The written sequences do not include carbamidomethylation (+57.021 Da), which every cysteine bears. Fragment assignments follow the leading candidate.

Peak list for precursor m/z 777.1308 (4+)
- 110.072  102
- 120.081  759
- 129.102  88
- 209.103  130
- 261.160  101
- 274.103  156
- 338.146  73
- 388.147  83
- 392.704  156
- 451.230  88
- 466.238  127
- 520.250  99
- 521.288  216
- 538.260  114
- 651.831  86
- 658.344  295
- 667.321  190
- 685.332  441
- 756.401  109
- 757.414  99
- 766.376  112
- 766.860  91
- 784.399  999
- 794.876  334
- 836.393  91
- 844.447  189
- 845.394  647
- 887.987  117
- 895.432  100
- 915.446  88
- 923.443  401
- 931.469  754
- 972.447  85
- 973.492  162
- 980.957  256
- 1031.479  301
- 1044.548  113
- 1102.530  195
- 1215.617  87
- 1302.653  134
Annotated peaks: y4 = 521.29 | y5 +H = 658.34 | y6 +V = 757.41 | y7 +S = 844.45 | y8 +E = 973.49 | y9 +E = 1102.53 | y10 +L = 1215.62 | y11 +S = 1302.65 | y11 2+ = 651.83 | y14 2+ +GND = 794.88 | y15 2+ +T = 845.39 | y17 2+ +GV = 923.44 | y18 2+ +D = 980.96 | y19 2+ +T = 1031.48 | b2 +HA = 209.10 | b3 +E = 338.15 | b4 +L = 451.23 | b5 +S = 538.26 | b6 +F = 685.33 | b7 +V = 784.40 | b7 2+ = 392.70 | b8 +F = 931.47 | b8 2+ = 466.24 | b9 +L = 1044.55 | y1-H2O = 129.10 | y18-NH3 2+ = 972.45 | b5-H2O = 520.25 | b6-H2O = 667.32 | a7 = 756.40 | FL internal = 261.16 | TDG internal = 274.10 | TGND internal = 388.15 | Imm-H = 110.07 | Imm-F = 120.08
Best hit: HAELSFVFLTDGVTGNDSLEESVHSMRK
P(correct): 99%
Molecular formula: C134H209N37O46S | Precursor mass error: +2.2 ppm | Matched intensity: 93% | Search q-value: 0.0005 | Protein match: Collagen alpha-2(VI) chain (Col6a2, Q02788) | Neutral mass: 3104.494 Da | Residues whose order the peaks leave open: H1-A2, G12-V13, G15-D17, S25-K28

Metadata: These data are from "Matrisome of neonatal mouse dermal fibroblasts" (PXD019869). The sample material stems from Mus musculus. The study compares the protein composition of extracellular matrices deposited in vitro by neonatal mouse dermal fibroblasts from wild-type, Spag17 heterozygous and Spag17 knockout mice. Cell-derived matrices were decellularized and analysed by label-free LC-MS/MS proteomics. Sample details: material: extracellular matrix deposited by neonatal dermal fibroblasts; genotype: wild type; extract: decellularized matrix, urea solubilized, deglycosylated, Lys-C/trypsin digest. Digest: trypsin. MS/MS acquired on LTQ Orbitrap Velos.